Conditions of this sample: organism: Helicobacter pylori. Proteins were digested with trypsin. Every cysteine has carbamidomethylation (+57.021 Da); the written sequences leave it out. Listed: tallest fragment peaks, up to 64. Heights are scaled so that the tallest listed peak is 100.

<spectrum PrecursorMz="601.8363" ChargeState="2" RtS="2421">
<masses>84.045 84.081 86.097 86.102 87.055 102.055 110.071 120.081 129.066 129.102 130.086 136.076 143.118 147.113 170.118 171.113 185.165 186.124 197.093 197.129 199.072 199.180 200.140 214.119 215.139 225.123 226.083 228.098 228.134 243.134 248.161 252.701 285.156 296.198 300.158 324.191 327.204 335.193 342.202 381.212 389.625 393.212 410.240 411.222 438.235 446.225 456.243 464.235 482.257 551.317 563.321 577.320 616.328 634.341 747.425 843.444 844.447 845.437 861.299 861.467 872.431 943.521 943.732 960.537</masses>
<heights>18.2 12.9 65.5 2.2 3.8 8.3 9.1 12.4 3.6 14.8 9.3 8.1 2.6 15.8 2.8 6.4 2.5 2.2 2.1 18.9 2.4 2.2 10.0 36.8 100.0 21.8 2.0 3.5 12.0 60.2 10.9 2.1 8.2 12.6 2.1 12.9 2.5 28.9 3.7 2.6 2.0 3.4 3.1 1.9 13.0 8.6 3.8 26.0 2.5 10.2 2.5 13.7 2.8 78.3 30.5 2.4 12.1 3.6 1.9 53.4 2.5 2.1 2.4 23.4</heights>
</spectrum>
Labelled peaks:
- y1 +K, 147.113
- y2 +T, 248.161
- y3 +S, 335.193
- y4 +E, 464.235
- y5 +I, 577.320
- y6 +G, 634.341
- y7 +L, 747.425
- y8 +N, 861.467
- y9 +V, 960.537
- b2 +EL, 243.134
- b3 +V, 342.202
- b4 +N, 456.243
- y1-H2O, 129.102
- y1-NH3, 130.086
- y4-H2O, 446.225
- y6-H2O, 616.328
- y8-NH3, 844.447
- b2-H2O, 225.123
- b3-H2O, 324.191
- b4-H2O, 438.235
- b5-H2O, 551.317
- a1, 102.055
- a2, 215.139
- int. LG-CO, 143.118
- int. LG, 171.113
- int. VN-CO, 186.124
- int. NL-CO, 200.140
- int. VN, 214.119
- int. NL, 228.134
- int. NLG, 285.156
- int. GIE, 300.158
- int. LVN, 327.204
- immonium E-H2O, 84.045
- immonium K-NH3, 84.081
- immonium L/I, 86.097
- immonium N, 87.055
Potential peptides:
#1 ELVNLGIESTK [very high, 99%]
Modified residues: none; Intensity explained: 86%; Bonds covered: 9 of 10; Order not shown by the fragments: E1-L2